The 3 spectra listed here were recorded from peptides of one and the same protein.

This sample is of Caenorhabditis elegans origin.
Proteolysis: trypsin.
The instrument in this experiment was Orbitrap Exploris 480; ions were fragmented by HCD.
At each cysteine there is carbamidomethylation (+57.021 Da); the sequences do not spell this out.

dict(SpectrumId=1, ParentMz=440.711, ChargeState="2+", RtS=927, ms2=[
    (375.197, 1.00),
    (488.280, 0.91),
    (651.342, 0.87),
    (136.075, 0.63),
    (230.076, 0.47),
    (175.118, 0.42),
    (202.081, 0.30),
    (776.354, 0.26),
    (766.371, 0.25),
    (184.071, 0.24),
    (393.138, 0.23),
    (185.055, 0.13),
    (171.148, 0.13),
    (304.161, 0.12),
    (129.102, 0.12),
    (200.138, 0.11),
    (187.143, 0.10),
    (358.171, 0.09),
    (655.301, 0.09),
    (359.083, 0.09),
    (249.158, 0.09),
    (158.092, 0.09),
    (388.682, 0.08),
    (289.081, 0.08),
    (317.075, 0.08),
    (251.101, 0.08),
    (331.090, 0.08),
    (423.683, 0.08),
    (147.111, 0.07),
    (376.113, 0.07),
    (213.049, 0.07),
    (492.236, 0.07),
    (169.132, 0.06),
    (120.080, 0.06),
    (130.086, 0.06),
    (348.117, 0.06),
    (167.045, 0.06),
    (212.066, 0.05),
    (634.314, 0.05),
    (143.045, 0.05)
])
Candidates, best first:
  NDYIAER | confident
What each peak is:
y3	375.197
y4	488.280
y5	651.342
imm(Y)	136.075
b2	230.076
y1	175.118
a2	202.081
y6	766.371
b3	393.138
y2	304.161
y3-NH3	358.171
y1-NH3	158.092
b3-NH3	376.113
b2-NH3	213.049
b2-H2O	212.066
y5-NH3	634.314

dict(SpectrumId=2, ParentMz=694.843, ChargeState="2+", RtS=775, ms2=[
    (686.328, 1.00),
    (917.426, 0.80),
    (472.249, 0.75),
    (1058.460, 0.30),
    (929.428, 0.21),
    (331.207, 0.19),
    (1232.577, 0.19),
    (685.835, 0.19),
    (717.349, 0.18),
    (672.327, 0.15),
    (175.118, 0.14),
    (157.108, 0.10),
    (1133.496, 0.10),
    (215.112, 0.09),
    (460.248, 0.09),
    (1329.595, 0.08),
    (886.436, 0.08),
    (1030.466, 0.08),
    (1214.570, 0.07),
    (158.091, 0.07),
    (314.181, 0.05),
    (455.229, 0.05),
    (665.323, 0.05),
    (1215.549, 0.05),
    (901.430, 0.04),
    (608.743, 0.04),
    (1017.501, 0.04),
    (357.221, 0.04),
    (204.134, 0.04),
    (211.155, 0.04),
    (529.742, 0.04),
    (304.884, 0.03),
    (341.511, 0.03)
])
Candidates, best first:
  RVTDAEAGEEVGR | confident
What each peak is:
precursor-NH3 2+	686.328
y9	917.426
b4	472.249
b10	1058.460
b9	929.428
y3	331.207
y12	1232.577
precursor-H2O 2+	685.835
y7	717.349
b6	672.327
y1	175.118
y1-H2O	157.108
y11	1133.496
y2-NH3	215.112
y4	460.248
b12	1214.570
y1-NH3	158.091
y3-NH3	314.181
b4-NH3	455.229
y12-NH3	1215.549
a9	901.430
b3	357.221
b10 2+	529.742

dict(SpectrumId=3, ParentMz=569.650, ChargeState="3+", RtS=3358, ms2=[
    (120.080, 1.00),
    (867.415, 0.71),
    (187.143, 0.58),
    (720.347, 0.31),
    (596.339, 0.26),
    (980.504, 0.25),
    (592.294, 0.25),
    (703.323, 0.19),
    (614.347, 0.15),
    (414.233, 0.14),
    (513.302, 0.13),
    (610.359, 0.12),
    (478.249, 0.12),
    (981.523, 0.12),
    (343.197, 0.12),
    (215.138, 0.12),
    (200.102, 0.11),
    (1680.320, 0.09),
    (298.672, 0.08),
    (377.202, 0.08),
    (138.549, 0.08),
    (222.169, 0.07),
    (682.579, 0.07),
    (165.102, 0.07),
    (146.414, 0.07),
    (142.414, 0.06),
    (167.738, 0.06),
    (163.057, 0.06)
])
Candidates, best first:
  TLQAVTLLFQNTTEK | confident
What each peak is:
imm(F)	120.080
y7	867.415
a2	187.143
y6	720.347
b6-H2O	596.339
y8	980.504
y5	592.294
y6-NH3	703.323
b6	614.347
b4	414.233
b5	513.302
y4	478.249
b3	343.197
b2	215.138
int QA	200.102
y3	377.202

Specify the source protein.
26S proteasome non-ATPase regulatory subunit 5 (CELE_F35G12.12, Q20058).

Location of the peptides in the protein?
NDYIAER (16-22), RVTDAEAGEEVGR (128-140), TLQAVTLLFQNTTEK (353-367).

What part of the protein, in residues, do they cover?
7%, that is 35 of 491 residues.